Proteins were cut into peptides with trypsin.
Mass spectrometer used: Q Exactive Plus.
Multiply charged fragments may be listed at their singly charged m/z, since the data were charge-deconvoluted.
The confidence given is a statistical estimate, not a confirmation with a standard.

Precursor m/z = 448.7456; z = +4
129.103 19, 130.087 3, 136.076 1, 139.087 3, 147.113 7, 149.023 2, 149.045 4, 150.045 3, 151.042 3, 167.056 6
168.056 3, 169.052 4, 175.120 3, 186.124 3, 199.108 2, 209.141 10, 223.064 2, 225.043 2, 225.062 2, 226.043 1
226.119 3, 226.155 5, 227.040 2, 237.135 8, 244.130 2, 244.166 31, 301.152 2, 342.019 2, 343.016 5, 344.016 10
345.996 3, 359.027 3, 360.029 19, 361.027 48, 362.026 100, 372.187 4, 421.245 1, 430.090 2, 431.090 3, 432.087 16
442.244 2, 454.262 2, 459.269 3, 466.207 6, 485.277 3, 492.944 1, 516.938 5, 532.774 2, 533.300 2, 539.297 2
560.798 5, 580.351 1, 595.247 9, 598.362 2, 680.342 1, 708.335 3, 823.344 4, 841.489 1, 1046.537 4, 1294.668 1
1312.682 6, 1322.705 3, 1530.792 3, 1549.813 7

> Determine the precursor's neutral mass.
1790.953 Da; that is (m/z − 1.00728) times 4.

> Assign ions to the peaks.
y1-H2O at 129.103, y1-NH3 at 130.087, y1 at 147.113, a2 at 209.141, y2-H2O at 226.155, b2 at 237.135, y2 at 244.166, int. GKD at 301.152, int. AGKD at 372.187, b5 at 466.207, b15+++ at 516.938, b10++ at 532.774, b6 at 595.247, a7 at 680.342, b7 at 708.335, b8 at 823.344, b10-H2O at 1046.537, b15-H2O at 1530.792

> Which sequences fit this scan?
HVGGDELDKLLAGKDPK
Certainty: 99%

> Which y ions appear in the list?
y1 and y2.

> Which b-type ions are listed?
b2, b5, b6, b7, b8, b10 and b15.